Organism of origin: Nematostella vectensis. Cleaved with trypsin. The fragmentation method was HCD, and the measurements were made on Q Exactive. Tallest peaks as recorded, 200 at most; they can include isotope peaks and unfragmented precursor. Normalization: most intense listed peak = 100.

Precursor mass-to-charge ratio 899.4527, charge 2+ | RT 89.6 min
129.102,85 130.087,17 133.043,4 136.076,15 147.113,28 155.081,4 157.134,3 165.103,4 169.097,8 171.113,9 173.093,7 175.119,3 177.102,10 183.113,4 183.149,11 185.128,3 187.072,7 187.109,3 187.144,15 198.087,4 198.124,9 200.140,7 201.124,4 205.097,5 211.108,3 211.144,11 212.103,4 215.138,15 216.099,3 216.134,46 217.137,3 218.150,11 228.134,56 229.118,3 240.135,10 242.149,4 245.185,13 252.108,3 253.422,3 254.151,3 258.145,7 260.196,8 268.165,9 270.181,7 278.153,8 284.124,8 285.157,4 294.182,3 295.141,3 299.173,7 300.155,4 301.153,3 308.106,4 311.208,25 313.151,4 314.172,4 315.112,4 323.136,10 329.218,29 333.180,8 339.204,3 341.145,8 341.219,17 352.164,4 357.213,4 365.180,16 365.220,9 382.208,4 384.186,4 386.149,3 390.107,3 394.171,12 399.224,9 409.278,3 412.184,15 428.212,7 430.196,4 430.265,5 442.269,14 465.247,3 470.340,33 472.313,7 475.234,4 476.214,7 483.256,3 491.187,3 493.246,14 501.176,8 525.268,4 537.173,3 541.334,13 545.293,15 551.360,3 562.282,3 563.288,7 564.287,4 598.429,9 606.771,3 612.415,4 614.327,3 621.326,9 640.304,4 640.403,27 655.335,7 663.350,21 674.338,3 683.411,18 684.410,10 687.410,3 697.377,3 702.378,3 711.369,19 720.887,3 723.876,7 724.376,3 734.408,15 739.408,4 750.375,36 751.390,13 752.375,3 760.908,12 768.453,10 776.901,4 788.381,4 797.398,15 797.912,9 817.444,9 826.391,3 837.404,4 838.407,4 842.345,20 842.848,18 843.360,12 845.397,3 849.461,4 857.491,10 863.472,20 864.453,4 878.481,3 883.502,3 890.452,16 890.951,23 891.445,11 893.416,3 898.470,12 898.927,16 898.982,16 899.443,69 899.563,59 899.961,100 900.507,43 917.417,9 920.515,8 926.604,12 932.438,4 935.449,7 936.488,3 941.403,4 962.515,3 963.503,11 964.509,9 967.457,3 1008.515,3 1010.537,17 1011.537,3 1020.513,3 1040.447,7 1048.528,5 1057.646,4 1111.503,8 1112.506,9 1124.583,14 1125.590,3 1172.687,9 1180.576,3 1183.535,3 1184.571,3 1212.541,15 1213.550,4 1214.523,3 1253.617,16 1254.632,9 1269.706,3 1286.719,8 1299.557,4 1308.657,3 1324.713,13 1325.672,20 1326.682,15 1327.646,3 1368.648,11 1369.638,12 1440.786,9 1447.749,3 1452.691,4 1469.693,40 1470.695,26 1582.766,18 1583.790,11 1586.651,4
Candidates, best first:
1. GFFC[Carbamidomethyl]NDMSIQKPLLK (probable)
Modifications: carbamidomethylation on C4 | Bond coverage: 8 of 14 | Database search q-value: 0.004 | Source protein: Phosphatidic acid phosphatase type 2/haloperoxidase domain-containing protein (NEMVEDRAFT_v1g14389, A7SMY4) | Organism: Nematostella vectensis | Precursor neutral mass: 1796.891 Da | Residues the ladder does not order: G1-F2, N5-D6, S8-Q10, K11-L13
Fragment assignments:
129.102 → y1-H2O
130.087 → y1-NH3
133.043 → imm. C(cam)
147.113 → y1
177.102 → a2
205.097 → b2
260.196 → y2
352.164 → b3
598.429 → y5
723.876 → y12^2+
724.376 → y12^2+ M+1
890.452 → precursor-H2O^2+
890.951 → precursor-NH3^2+
891.445 → precursor-NH3^2+ M+1
926.604 → y8
1057.646 → y9
1286.719 → y11